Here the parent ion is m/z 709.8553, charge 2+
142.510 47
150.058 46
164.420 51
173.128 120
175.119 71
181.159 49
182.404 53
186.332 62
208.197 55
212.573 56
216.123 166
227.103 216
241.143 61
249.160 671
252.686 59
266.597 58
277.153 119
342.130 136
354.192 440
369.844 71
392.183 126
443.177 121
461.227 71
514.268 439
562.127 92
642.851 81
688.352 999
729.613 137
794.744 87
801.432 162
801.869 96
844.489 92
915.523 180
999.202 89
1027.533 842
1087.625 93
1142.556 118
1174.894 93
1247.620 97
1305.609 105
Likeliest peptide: IYDPEIPTDEVK
Match confidence: probable
Molecular formula: C64H99N13O23 | Theoretical neutral mass: 1417.6977 Da | Mass error: -1.1 ppm | Cleavages seen: 5 of 11 | Stretches of unproven order: P4-E5, P7-K12
Fragment ions: 227.103 [int PE], 249.160 [a2], 277.153 [b2], 342.130 [int DPE], 392.183 [b3], 443.177 [int PTDE], 514.268 [y9^2+], 688.352 [y6], 801.432 [y7], 1027.533 [y9], 1142.556 [y10], 1305.609 [y11]

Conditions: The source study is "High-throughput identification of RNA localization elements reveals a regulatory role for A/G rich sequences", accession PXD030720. The sample was taken from Mus musculus. Sample conditions: material: RNA pull-down eluate from differentiated neuronal cell lysate; extract: desthiobiotinylated RNA affinity purification. Digested with trypsin. Instrument = Q Exactive HF. Fragment peaks have been charge-reduced to 1+ wherever their charge could be determined.